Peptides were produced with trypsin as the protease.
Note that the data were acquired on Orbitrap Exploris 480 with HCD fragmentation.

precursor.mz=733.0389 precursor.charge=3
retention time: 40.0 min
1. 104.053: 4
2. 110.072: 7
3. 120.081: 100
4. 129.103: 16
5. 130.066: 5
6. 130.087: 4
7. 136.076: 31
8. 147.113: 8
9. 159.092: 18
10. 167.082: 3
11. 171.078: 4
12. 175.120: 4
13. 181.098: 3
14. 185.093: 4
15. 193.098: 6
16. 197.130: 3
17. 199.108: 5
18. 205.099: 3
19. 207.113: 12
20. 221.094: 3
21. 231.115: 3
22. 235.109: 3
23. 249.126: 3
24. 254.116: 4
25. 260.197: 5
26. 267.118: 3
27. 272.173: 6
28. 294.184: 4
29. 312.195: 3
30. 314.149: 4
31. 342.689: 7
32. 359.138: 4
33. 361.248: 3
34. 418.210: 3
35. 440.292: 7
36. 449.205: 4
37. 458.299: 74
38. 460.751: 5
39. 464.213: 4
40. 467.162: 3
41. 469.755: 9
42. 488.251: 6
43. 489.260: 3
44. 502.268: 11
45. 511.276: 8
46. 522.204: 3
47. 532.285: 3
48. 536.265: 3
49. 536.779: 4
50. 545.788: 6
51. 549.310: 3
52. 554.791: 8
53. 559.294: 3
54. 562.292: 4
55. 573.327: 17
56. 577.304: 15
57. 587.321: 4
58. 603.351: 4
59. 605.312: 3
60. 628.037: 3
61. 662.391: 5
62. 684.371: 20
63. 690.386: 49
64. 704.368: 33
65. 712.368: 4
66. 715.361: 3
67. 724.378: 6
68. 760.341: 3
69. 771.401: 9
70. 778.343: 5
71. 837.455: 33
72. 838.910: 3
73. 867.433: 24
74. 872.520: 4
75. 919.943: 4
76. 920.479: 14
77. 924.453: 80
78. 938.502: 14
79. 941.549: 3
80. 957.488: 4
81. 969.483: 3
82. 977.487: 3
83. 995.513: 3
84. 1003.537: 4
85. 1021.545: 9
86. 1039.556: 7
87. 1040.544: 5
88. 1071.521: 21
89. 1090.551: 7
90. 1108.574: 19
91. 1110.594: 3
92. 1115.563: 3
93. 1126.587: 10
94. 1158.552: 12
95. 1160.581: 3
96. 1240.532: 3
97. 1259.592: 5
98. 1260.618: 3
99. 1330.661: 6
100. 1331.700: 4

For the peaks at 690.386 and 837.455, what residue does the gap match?
The difference is 147.069, which corresponds to phenylalanine (F), residue mass 147.068.

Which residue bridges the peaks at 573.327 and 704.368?
The peaks are 131.041 apart, matching methionine (M) with residue mass 131.040.

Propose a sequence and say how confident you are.
KGYDIIFTTSFGYMDPTIK (very strong)

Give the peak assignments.
M immonium 104.053 | F immonium 120.081 | y1-H2O 129.103 | y1-NH3 130.087 | Y immonium 136.076 | y1 147.113 | int. PT-H2O 181.098 | int. GY-CO 193.098 | int. PT 199.108 | int. FG 205.099 | int. SF-CO 207.113 | int. GY 221.094 | int. FT-H2O 231.115 | int. SF 235.109 | int. FT 249.126 | y2 260.197 | int. PTI-H2O 294.184 | int. PTI 312.195 | y3 361.248 | y4-H2O 440.292 | int. GYDI 449.205 | y4 458.299 | b8-H2O++ 460.751 | b4 464.213 | int. GYMD 467.162 | b8++ 469.755 | b9-H2O++ 511.276 | y9++ 536.265 | b10-H2O++ 554.791 | b5-H2O 559.294 | y5 573.327 | b5 577.304 | a6 662.391 | b6 690.386 | y6 704.368 | b7 837.455 | y7 867.433 | y8 924.453 | b8 938.502 | b9-H2O 1021.545 | b9 1039.556 | y9 1071.521 | b10-H2O 1108.574 | b10 1126.587 | y10 1158.552 | y11 1259.592

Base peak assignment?
For m/z 120.081, the assignment is F immonium: the immonium ion of phenylalanine.